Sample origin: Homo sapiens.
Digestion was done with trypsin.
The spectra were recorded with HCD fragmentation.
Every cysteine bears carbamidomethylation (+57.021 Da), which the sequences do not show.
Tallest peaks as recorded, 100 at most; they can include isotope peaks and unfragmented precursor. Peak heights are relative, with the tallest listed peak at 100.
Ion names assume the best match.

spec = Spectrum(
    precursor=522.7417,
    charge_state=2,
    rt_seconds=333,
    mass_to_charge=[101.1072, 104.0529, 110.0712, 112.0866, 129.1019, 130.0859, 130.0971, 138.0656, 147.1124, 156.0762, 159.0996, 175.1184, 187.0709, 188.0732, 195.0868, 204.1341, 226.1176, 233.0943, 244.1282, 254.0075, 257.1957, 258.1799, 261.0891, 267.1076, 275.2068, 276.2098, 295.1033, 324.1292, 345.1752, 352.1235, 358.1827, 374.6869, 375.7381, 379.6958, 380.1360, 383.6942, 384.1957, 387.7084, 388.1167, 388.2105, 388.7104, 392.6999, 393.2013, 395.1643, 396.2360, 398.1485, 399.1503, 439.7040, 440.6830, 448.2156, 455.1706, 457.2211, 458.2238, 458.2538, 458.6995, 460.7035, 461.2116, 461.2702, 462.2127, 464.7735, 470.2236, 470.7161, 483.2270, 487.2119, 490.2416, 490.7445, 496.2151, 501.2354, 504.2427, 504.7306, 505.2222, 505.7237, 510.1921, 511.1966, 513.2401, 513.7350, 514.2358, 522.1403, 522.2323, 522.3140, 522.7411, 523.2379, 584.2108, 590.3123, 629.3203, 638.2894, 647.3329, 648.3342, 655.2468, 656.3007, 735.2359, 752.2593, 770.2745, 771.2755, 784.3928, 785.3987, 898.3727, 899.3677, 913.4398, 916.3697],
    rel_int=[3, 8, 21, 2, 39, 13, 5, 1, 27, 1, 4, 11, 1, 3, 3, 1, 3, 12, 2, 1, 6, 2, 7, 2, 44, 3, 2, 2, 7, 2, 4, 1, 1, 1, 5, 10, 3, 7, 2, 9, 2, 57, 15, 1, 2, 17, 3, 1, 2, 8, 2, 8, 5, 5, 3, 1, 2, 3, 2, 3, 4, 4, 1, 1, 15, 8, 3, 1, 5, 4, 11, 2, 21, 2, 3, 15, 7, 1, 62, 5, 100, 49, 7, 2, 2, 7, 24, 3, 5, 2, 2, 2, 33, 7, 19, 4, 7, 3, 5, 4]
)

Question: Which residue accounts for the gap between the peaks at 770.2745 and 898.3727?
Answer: Here the gap is 128.0982, a match for lysine (K) with its residue mass of 128.0950.

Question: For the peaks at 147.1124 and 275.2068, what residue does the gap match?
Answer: With a residue mass of 128.0950, lysine (K) matches the gap of 128.0944.

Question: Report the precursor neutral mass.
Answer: First m/z − 1.00728, then × 2: 1043.469 Da.

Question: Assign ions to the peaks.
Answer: 147.1124 is y1; 275.2068 is y2; 461.2702 is y4; 590.3123 is y5; 647.3329 is y6; 784.3928 is y7; 392.6999 is y7^2; 913.4398 is y8; 457.2211 is y8^2; 261.0891 is b2; 398.1485 is b3; 455.1706 is b4; 584.2108 is b5; 655.2468 is b6; 770.2745 is b7; 898.3727 is b8; 129.1019 is y1-18; 130.0859 is y1-17; 257.1957 is y2-18; 258.1799 is y2-17; 629.3203 is y6-18; 383.6942 is y7-18^2; 448.2156 is y8-18^2; 380.1360 is b3-18; 752.2593 is b7-18; 440.6830 is b8-18^2; 233.0943 is a2; 513.7350 is p-18^2; 522.7411 is p^2; 187.0709 is internal-GE; 195.0868 is internal-HG; 244.1282 is internal-DK; 267.1076 is internal-EH; 324.1292 is internal-EHG; 395.1643 is internal-HGEA; 101.1072 is imm K; 104.0529 is imm M; 110.0712 is imm H; 276.2098 is y2+i; 384.1957 is y7-18^2+i; 393.2013 is y7^2+i; 399.1503 is b3+i; 514.2358 is p-18^2+i; 523.2379 is p^2+i; 648.3342 is y6+i; 771.2755 is b7+i; 785.3987 is y7+i

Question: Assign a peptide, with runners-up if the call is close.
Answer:
1. MEHGEADKK	confident

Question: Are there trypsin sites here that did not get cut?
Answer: 1 left uncut: after K8.

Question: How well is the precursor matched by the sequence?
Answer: Error -1.7 ppm vs. calculated m/z 522.7426.

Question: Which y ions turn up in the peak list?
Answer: y1, y2, y4, y5, y6, y7 and y8.